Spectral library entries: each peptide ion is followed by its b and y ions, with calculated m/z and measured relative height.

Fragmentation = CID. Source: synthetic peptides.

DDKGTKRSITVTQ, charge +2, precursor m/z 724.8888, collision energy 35
231.061   2.00 (b2)
248.124   12.00 (y2)
323.164   3.00 (b6^2)
347.193   1.00 (y3)
416.178   2.00 (b4)
444.730   2.00 (b8^2)
448.240   3.00 (y4)
501.272   4.00 (b9^2)
517.225   3.00 (b5)
545.814   12.00 (y10^2)
551.796   11.00 (b10^2)
561.324   2.00 (y5)
601.330   56.01 (b11^2)
609.862   97.02 (y11^2)
645.320   5.00 (b6)
648.356   2.00 (y6)
651.854   100.00 (b12^2)
667.375   75.00 (y12^2)
801.421   4.00 (b7)
804.457   10.00 (y7)
888.453   6.00 (b8)
932.552   7.00 (y8)
1001.537   14.00 (b9)
1033.600   5.00 (y9)
1090.621   18.01 (y10)
1102.585   4.00 (b10)
1201.654   18.01 (b11)
1302.701   23.00 (b12)

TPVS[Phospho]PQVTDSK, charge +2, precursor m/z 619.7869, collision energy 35
199.108   9.00 (b2)
234.145   72.02 (y2)
298.176   14.00 (b3)
339.177   1.00 (y6^2)
349.172   18.99 (y3)
387.703   2.00 (y7^2)
450.219   66.02 (y4)
465.174   14.00 (b4)
471.202   2.00 (y8^2)
520.737   36.01 (y9^2)
549.288   32.01 (y5)
562.227   99.02 (b5)
569.263   100.00 (y10^2)
677.346   4.00 (y6)
690.286   11.00 (b6)
774.399   91.99 (y7)
789.354   16.00 (b7)
890.402   4.00 (b8)
941.398   33.01 (y8)
1005.429   68.02 (b9)
1040.466   16.00 (y9)
1092.461   4.00 (b10)
1137.519   2.00 (y10)

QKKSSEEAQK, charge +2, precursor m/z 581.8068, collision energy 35
257.161   3.00 (b2)
275.171   8.00 (y2)
346.208   3.00 (y3)
389.682   100.00 (y7^2)
409.206   1.00 (b7^2)
444.725   7.00 (b8^2)
472.288   8.00 (b4)
475.251   2.00 (y4)
508.754   3.00 (b9^2)
559.320   7.00 (b5)
604.294   2.00 (y5)
888.442   14.00 (b8)
906.453   10.00 (y8)
1016.501   8.00 (b9)
1034.548   2.00 (y9)

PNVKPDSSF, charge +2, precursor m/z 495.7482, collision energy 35
166.086   41.77 (y1)
212.103   40.50 (b2)
253.118   34.18 (y2)
268.663   1.27 (b5^2)
311.171   30.37 (b3)
326.177   2.53 (b6^2)
340.150   6.33 (y3)
369.693   5.06 (b7^2)
390.200   11.40 (y7^2)
413.209   100.00 (b8^2)
439.266   18.98 (b4)
447.222   3.80 (y8^2)
455.177   7.59 (y4)
536.319   10.13 (b5)
552.230   40.50 (y5)
651.346   16.46 (b6)
680.325   35.45 (y6)
738.378   43.04 (b7)
779.393   41.77 (y7)
825.410   65.82 (b8)
893.436   18.98 (y8)

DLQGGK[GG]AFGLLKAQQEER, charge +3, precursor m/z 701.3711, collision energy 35
229.118   4.00 (b2)
304.162   3.00 (y2)
357.177   5.00 (b3)
414.198   1.00 (b4)
433.204   2.00 (y3)
444.730   7.00 (y7^2)
501.272   5.00 (y8^2)
551.288   1.00 (b10^2)
557.814   3.00 (y9^2)
561.263   3.00 (y4)
586.325   14.00 (y10^2)
607.830   3.00 (b11^2)
659.859   10.00 (y11^2)
671.878   3.00 (b12^2)
689.321   28.00 (y5)
695.378   5.00 (y12^2)
713.358   1.00 (b6)
760.358   16.00 (y6)
771.425   2.00 (b14^2)
784.395   2.00 (b7)
816.447   11.00 (y13^2)
844.958   22.00 (y14^2)
873.468   91.99 (y15^2)
888.453   5.00 (y7)
899.976   5.00 (b16^2)
931.463   100.00 (b8)
937.498   25.00 (y16^2)
964.497   5.00 (b17^2)
988.485   1.00 (b9)
1001.537   2.00 (y8)
1101.569   2.00 (b10)
1214.653   2.00 (b11)

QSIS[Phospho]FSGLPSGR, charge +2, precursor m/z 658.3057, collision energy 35
216.098   1.00 (b2)
232.140   2.00 (y2)
319.172   2.00 (y3)
329.182   2.00 (b3)
416.225   100.00 (y4)
494.218   3.00 (y9^2)
496.180   3.00 (b4)
529.309   11.00 (y5)
550.760   7.00 (y10^2)
586.331   20.00 (y6)
594.276   8.00 (y11^2)
643.249   4.00 (b5)
673.363   23.00 (y7)
730.281   2.00 (b6)
787.302   2.00 (b7)
820.431   6.00 (y8)
900.386   7.00 (b8)
987.430   5.00 (y9)
1100.514   1.00 (y10)
1141.493   1.00 (b11)
1187.546   2.00 (y11)

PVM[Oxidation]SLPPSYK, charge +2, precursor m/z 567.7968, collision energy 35
197.128   8.00 (b2)
310.176   5.00 (y2)
344.164   21.00 (b3)
397.208   3.00 (y3)
431.196   7.00 (b4)
469.736   15.00 (y8^2)
494.261   8.00 (y4)
519.270   9.00 (y9^2)
544.280   24.00 (b5)
591.314   100.00 (y5)
641.333   2.00 (b6)
704.398   10.00 (y6)
791.430   27.00 (y7)
825.417   4.00 (b8)
938.465   40.99 (y8)
988.481   4.00 (b9)
1037.534   1.00 (y9)

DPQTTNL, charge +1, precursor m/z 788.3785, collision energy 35
246.145   1.28 (y2)
341.146   16.66 (b3)
442.193   44.87 (b4)
448.240   6.41 (y4)
543.241   61.52 (b5)
576.299   19.23 (y5)
657.284   100.00 (b6)
673.352   25.63 (y6)

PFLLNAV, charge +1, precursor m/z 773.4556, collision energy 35
245.128   10.00 (b2)
303.166   1.00 (y3)
358.213   37.01 (b3)
416.250   8.00 (y4)
471.297   25.00 (b4)
529.334   11.00 (y5)
585.340   31.01 (b5)
656.377   100.00 (b6)
676.403   3.00 (y6)

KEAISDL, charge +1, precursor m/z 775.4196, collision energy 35
247.129   1.00 (y2)
258.145   18.99 (b2)
329.182   7.00 (b3)
334.161   9.00 (y3)
442.266   39.99 (b4)
447.245   5.00 (y4)
518.282   10.00 (y5)
529.298   18.01 (b5)
644.325   100.00 (b6)
647.325   7.00 (y6)

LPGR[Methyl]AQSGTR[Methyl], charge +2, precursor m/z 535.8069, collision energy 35
189.135   36.01 (y1)
211.144   7.00 (b2)
255.163   3.00 (b5^2)
268.166   6.00 (b3)
281.651   3.00 (y5^2)
290.182   2.00 (y2)
317.169   1.00 (y6^2)
347.204   11.00 (y3)
362.709   11.00 (b7^2)
391.219   2.00 (b8^2)
402.228   10.00 (y7^2)
430.738   52.98 (y8^2)
434.236   26.00 (y4)
438.282   16.00 (b4)
441.743   31.01 (b9^2)
479.265   15.00 (y9^2)
509.319   14.00 (b5)
562.294   23.00 (y5)
633.331   100.00 (y6)
637.378   16.00 (b6)
724.410   8.00 (b7)
781.432   14.00 (b8)
860.470   2.00 (y8)
882.479   62.99 (b9)

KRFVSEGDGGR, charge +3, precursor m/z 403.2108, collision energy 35
175.119   6.67 (y1)
202.598   3.33 (y4^2)
216.640   5.00 (b3^2)
231.109   3.33 (y5^2)
232.140   8.34 (y2)
266.174   3.33 (b4^2)
285.203   3.33 (b2)
289.162   76.66 (y3)
295.630   14.99 (y6^2)
309.690   31.68 (b5^2)
339.146   5.00 (y7^2)
374.211   41.66 (b6^2)
388.680   11.67 (y8^2)
402.722   1.67 (b7^2)
460.235   20.00 (b8^2)
461.210   100.00 (y5)
462.215   16.67 (y9^2)
531.340   11.67 (b4)
540.265   11.67 (y10^2)
590.253   18.33 (y6)
618.372   3.33 (b5)
677.285   10.00 (y7)
747.415   3.33 (b6)

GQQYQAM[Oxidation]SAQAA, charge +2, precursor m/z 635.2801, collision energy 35
289.151   12.24 (y3)
314.146   10.20 (b3)
360.188   6.12 (y4)
447.220   63.28 (y5)
477.209   42.85 (b4)
594.255   53.06 (y6)
605.268   95.91 (b5)
665.292   100.00 (y7)
676.305   42.85 (b6)
793.351   51.02 (y8)
823.340   85.70 (b7)
910.372   16.33 (b8)
956.414   20.40 (y9)
981.409   30.62 (b9)
1109.468   28.57 (b10)

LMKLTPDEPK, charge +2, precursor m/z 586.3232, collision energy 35
244.166   24.10 (y2)
245.132   8.44 (b2)
342.709   2.41 (b6^2)
373.227   18.07 (b3)
464.261   98.78 (y8^2)
486.311   44.58 (b4)
488.235   4.82 (y4)
513.270   4.82 (b9^2)
529.781   21.69 (y9^2)
684.411   10.85 (b6)
686.336   69.87 (y6)
799.420   100.00 (y7)
927.515   31.32 (y8)
928.481   39.77 (b8)
1025.534   9.64 (b9)
1058.555   2.41 (y9)